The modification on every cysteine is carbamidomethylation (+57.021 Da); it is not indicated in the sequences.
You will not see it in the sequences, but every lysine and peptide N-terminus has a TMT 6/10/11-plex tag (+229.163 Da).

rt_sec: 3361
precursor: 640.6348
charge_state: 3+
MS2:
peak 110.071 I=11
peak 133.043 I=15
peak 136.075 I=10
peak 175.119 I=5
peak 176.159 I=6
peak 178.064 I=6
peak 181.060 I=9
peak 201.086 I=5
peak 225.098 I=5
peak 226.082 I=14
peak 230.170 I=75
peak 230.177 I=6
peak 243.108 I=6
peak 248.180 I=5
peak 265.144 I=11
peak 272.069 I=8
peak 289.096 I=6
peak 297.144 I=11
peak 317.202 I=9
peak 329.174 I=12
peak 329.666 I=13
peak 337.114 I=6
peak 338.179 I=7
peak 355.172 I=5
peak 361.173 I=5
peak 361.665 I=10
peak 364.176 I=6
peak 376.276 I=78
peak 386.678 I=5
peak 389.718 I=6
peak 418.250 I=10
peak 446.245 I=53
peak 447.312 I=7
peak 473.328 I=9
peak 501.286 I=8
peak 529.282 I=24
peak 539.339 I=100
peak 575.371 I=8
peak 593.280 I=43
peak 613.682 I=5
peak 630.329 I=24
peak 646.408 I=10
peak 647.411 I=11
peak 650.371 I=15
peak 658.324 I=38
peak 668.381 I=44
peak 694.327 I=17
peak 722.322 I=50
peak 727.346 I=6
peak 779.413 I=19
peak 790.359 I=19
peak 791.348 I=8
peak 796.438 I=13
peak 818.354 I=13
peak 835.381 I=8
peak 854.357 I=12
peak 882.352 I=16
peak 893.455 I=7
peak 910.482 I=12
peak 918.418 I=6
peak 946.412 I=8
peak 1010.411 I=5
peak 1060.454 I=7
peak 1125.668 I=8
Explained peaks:
| m/z | ion |
|---|---|
| 376.276 | y1 |
| 539.339 | y2 |
| 668.381 | y3 |
| 796.438 | y4 |
| 910.482 | y5 |
| 317.202 | b1 |
| 446.245 | b2 |
| 593.280 | b3 |
| 722.322 | b4 |
| 882.352 | b5 |
| 1010.411 | b6 |
| 650.371 | y3-H2O |
| 779.413 | y4-NH3 |
| 389.718 | y4-H2O++ |
| 893.455 | y5-NH3 |
| 529.282 | b3-CH4SO |
| 658.324 | b4-CH4SO |
| 818.354 | b5-CH4SO |
| 946.412 | b6-CH4SO |
| 1060.454 | b7-CH4SO |
| 418.250 | a2 |
| 694.327 | a4 |
| 854.357 | a5 |
| 243.108 | int. QN |
| 289.096 | int. CQ |
| 133.043 | Imm-C(cam) |
| 136.075 | Imm-Y |
| 230.170 | whole tag |
Proposed sequence: SEM(+15.99)ECQNQEYK
Match confidence: 99%
Precursor error: +1.0 ppm | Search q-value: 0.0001

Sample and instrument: The sample originates from Sus scrofa domesticus. The study compares lung proteomes of control pigs and pigs that breathed hydrogen sulfide, using this as a test case for MS2, SPS-MS3 and real-time-search MS3 acquisition of TMT-labelled peptides. All conditions are pooled in one TMT 11-plex, so each run holds a mix of control and H2S samples and differs only in acquisition method. Protease for the digest: trypsin. The mass spectrometer used was Orbitrap Fusion Lumos, with HCD as the fragmentation method.